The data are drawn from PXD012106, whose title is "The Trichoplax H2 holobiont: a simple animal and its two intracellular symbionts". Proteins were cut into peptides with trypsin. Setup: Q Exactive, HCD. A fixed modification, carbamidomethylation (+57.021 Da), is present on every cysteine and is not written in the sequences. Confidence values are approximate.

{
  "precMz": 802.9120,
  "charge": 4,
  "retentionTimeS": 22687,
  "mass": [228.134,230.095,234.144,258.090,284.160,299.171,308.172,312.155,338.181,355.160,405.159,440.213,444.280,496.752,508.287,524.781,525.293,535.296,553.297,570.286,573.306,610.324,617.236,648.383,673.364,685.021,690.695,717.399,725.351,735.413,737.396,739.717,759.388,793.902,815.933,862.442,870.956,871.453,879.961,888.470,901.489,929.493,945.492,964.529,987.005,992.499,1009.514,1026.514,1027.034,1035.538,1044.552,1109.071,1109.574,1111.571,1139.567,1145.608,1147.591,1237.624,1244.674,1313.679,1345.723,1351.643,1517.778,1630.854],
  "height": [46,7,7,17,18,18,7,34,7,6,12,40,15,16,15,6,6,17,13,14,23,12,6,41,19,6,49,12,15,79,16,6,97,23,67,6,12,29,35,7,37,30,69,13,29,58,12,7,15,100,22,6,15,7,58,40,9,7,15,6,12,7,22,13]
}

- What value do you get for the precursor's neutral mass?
  3207.619 Da, obtained as 4 × (m/z − 1.00728).

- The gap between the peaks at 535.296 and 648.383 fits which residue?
  The two peaks differ by 113.087; this matches leucine or isoleucine (L/I), residue mass 113.084.

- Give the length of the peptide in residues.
  Peptide length = 29 residues.

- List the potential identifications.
  NLAVHLSPCFPDVQLGDTVTVGQCRPLSK (very high, 99%)

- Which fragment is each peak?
  y(2) (234.144), y(4) (444.280), y(7) (888.470), y(8) (945.492), y(9) (1044.552), y(10) (1145.608), y(10)^2+ (573.306), y(11) (1244.674), y(12) (1345.723), y(12)^2+ (673.364), y(14) (1517.778), y(14)^2+ (759.388), y(15) (1630.854), y(15)^2+ (815.933), y(16)^2+ (879.961), y(17)^2+ (929.493), y(18)^2+ (987.005), y(19)^2+ (1035.538), y(19)^3+ (690.695), y(20)^2+ (1109.071), y(20)^3+ (739.717), y(22)^2+ (1237.624), b(2) (228.134), b(3) (299.171), b(5) (535.296), b(6) (648.383), b(7) (735.413), b(9) (992.499), b(9)^2+ (496.752), b(10) (1139.567), b(10)^2+ (570.286), b(12) (1351.643), y(7)-NH3 (871.453), y(16)-H2O^2+ (870.956), b(7)-H2O (717.399), a(10) (1111.571), internal PC-CO (230.095), internal PC (258.090), internal AVH (308.172), internal PDV (312.155), internal HLS (338.181), internal PCF (405.159), internal PDVQ (440.213), internal PDVQL (553.297), internal PCFPD (617.236), y(20)^2+ M+1 (1109.574)